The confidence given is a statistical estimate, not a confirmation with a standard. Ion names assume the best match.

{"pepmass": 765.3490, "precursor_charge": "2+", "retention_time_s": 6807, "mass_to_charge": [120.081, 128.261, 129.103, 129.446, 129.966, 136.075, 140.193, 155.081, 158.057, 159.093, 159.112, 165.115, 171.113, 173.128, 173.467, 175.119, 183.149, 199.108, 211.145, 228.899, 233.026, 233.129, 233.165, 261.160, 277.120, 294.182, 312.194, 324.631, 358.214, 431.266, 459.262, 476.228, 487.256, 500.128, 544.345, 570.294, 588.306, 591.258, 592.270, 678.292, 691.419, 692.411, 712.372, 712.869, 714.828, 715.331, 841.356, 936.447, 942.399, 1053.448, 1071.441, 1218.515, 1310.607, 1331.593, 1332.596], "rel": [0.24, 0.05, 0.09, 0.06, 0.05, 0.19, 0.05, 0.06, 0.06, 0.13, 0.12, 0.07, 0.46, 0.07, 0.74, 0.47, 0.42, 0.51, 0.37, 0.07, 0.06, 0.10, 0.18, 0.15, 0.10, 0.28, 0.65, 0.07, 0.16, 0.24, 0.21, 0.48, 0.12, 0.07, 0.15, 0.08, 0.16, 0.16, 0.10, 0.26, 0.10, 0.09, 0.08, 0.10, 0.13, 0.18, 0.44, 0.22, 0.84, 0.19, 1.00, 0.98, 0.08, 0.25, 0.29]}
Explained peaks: y1 = 175.119 | y3 = 476.228 | y4 = 591.258 | y5 = 678.292 | y6 = 841.356 | y7 = 942.399 | y8 = 1071.441 | y9 = 1218.515 | y10 = 1331.593 | y11++ = 714.828 | b2 = 199.108 | b3 = 312.194 | b4 = 459.262 | b5 = 588.306 | y8-H2O = 1053.448 | b3-H2O = 294.182 | b5-H2O = 570.294 | a2 = 171.113 | a4 = 431.266 | internal PL-CO = 183.149 | internal PL = 211.145 | internal LF-CO = 233.165 | internal LF = 261.160 | internal FE = 277.120 | internal PLF = 358.214 | internal PLFE = 487.256 | imm(F) = 120.081 | imm(Y) = 136.075 | imm(W) = 159.093 | y11++ isotope = 715.331 | y10 isotope = 1332.596
Top candidate: TPLFETYSDWDR
Confidence: 99%
Error: +0.0 ppm
Bond coverage: 10 of 11
From protein: Myotubularin-related protein 10 (MTMR10, Q9NXD2)
Measured neutral mass: 1528.683 Da

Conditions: The sample originates from Homo sapiens. Sample details: material: immortalized podocytes, streptavidin pulldown; treatment: BioID bait Rac1; genotype: nucleotide-free mutant. Peptides were produced with trypsin as the protease. MS/MS acquired on Orbitrap Fusion.